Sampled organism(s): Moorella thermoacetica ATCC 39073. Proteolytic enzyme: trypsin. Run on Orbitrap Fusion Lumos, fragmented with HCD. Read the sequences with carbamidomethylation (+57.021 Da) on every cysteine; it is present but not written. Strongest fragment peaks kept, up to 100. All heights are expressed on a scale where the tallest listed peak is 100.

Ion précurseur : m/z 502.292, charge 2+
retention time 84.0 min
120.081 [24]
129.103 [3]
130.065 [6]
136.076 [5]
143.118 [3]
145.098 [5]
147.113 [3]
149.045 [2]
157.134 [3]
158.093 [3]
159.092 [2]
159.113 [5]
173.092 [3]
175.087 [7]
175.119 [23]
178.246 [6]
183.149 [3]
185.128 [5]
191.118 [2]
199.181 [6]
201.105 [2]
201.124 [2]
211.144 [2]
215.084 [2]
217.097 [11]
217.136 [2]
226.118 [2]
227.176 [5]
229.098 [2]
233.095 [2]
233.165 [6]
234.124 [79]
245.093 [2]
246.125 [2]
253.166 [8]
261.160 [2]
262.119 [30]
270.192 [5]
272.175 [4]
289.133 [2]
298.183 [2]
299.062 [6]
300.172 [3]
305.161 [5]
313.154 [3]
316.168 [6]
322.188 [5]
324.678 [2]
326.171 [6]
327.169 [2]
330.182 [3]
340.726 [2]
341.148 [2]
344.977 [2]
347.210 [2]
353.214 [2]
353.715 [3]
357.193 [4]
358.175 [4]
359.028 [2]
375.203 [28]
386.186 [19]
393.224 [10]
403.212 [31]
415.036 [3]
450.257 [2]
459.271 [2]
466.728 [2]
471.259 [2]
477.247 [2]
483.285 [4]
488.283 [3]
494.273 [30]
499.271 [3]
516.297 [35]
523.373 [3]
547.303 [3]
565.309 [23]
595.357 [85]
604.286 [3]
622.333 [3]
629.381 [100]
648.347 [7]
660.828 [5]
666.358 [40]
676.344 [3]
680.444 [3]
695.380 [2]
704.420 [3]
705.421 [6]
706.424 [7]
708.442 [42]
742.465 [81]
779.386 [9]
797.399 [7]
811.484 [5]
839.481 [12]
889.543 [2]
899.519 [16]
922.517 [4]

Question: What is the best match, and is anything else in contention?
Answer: NFILLPMR
Probability: 99%
Next best: -

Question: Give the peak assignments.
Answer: y5 (629.38), y6 (742.47), a2 (234.12), y4 (516.30), y3 (403.21), b2 (262.12), b3 (375.20), immonium F (120.08), y1 (175.12), y3-NH3 (386.19), internal IL-CO (199.18), internal FI-CO (233.17), internal IL (227.18), b3-NH3 (358.18), b3-H2O (357.19), y1-NH3 (158.09), b4 (488.28), y4-NH3 (499.27), internal LP-CO (183.15), b4-NH3 (471.26), internal FI (261.16), b2-NH3 (245.09), internal PM (229.10), y2-NH3 (289.13), internal LP (211.14), a3 (347.21), internal PM-CO (201.11)